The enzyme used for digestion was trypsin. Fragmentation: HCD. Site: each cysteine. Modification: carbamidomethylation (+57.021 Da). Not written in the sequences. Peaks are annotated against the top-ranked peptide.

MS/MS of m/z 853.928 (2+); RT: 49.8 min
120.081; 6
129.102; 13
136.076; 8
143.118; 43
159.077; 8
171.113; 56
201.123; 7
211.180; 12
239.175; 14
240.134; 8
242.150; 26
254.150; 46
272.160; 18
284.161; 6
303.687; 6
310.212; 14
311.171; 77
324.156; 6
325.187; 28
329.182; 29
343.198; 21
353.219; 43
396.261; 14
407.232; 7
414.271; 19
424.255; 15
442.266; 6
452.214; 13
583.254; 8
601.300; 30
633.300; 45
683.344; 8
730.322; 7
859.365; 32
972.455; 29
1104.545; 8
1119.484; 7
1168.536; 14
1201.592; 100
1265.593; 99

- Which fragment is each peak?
  407.23 y3 +LM[Oxidation]K, 683.34 y5 +FE, 1168.54 y9, 1265.59 y10 +P, 633.30 y10(2+), 171.11 b2 +AV, 242.15 b3 +A, 329.18 b4 +S, 442.27 b5 +L, 129.10 y1-H2O, 1104.55 y9-CH4SO, 1201.59 y10-CH4SO, 601.30 y10-CH4SO(2+), 311.17 b4-H2O, 424.26 b5-H2O, 143.12 a2, 414.27 a5, 159.08 AS internal, 201.12 SL internal, 254.15 ASL-H2O internal, 272.16 ASL internal, 324.16 PPE internal, 452.21 PPEQ internal, 583.25 PPEQM internal, 730.32 PPEQMF internal, 120.08 imm(F)

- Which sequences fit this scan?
  AVASLPPEQMFELM[Oxidation]K (99%)

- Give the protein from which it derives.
  Cleavage stimulation factor subunit 2 (CSTF2, P33240, Homo sapiens), residues 131 to 145 (shared; other genes: 2).

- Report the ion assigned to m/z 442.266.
  The ion observed at m/z 442.266 is b5. It represents the first 5 residues (AVASL), charge 1+.

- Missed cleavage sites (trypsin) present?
  Missed cleavages: none.